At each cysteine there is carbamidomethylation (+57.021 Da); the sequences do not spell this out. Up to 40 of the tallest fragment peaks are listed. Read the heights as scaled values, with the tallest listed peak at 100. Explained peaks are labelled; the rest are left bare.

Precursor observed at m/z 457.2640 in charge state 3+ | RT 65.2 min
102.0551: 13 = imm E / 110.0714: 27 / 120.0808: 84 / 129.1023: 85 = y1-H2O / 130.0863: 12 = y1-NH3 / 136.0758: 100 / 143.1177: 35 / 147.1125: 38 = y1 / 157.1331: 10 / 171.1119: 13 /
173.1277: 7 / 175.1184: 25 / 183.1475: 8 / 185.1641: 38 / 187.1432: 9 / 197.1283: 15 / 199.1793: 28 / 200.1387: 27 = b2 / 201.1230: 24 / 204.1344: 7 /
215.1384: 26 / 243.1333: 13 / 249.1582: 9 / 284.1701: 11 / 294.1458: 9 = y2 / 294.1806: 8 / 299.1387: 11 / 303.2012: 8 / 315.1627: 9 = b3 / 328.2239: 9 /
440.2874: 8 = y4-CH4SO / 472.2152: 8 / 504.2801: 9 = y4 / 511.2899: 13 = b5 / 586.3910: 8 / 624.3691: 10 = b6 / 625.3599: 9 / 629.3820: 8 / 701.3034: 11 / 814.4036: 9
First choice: KADPVILEPIM[Oxidation]K
Match confidence: 99%
PTMs: oxidation on M11
Cleavages seen: 7 of 11
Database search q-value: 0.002

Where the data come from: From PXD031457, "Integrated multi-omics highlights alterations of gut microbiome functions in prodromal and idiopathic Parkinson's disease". Multi-omics study (metagenomics, metatranscriptomics, metabolomics and metaproteomics) of fecal microbiomes from people with Parkinson's disease, people with idiopathic REM sleep behaviour disorder (a prodrome of Parkinson's disease) and healthy controls. These runs are label-free metaproteomics of stool samples, aimed at functional differences of the gut microbiome between the groups. Conditions of this sample: organism: human gut metagenome; material: feces. The peptides result from digestion with trypsin. Mass spectrometer: Q Exactive HF.